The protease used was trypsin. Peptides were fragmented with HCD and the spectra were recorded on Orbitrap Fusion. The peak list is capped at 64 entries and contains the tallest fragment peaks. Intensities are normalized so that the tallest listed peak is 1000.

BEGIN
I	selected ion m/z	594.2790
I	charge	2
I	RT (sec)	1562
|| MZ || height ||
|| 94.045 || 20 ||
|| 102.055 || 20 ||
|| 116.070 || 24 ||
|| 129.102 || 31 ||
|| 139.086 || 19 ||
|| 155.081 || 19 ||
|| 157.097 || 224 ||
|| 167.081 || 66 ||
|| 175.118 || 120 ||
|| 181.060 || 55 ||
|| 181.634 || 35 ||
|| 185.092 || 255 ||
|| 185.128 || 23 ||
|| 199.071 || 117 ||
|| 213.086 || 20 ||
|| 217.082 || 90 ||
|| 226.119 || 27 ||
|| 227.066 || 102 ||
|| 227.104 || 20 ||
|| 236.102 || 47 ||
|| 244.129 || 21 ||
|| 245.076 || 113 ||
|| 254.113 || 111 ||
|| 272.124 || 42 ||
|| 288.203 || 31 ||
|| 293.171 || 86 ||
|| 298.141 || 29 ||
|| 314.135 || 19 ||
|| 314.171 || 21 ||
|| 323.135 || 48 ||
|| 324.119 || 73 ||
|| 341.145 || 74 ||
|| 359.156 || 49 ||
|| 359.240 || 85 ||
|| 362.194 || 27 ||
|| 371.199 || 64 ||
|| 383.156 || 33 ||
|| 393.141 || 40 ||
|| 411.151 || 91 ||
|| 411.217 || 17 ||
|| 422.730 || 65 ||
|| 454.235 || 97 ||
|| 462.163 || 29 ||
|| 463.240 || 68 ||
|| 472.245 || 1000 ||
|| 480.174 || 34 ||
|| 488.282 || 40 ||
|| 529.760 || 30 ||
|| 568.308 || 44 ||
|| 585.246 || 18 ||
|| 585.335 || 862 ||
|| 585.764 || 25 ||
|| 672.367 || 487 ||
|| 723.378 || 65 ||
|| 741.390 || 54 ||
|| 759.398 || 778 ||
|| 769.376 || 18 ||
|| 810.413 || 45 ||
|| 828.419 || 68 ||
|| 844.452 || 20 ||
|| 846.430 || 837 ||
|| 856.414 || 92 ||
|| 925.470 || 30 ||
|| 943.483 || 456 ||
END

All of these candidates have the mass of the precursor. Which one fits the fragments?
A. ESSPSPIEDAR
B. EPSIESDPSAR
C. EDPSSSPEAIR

C, i.e. EDPSSSPEAIR. Matched b and y ions stand at 4 for A, 4 for B and 13 for C.

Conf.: very high
Matched peaks:
y1: 175.118
y2: 288.203
y3: 359.240
y4: 488.282
y5: 585.335
y5++: 293.171
y6: 672.367
y7: 759.398
y8: 846.430
y9: 943.483
y9++: 472.245
y10++: 529.760
b2: 245.076
y5-NH3: 568.308
y7-H2O: 741.390
y7-H2O++: 371.199
y8-H2O: 828.419
y9-H2O: 925.470
y9-H2O++: 463.240
b2-H2O: 227.066
b3-H2O: 324.119
b4-H2O: 411.151
a1: 102.055
a2: 217.082
a3: 314.135
parent-NH3++: 585.764
PS-CO internal: 157.097
PS-H2O internal: 167.081
PS internal: 185.092
AI internal: 185.128
DP internal: 213.086
PE internal: 227.104
PSS-H2O internal: 254.113
PSS internal: 272.124
PEA internal: 298.141
EAI internal: 314.171
PSSS internal: 359.156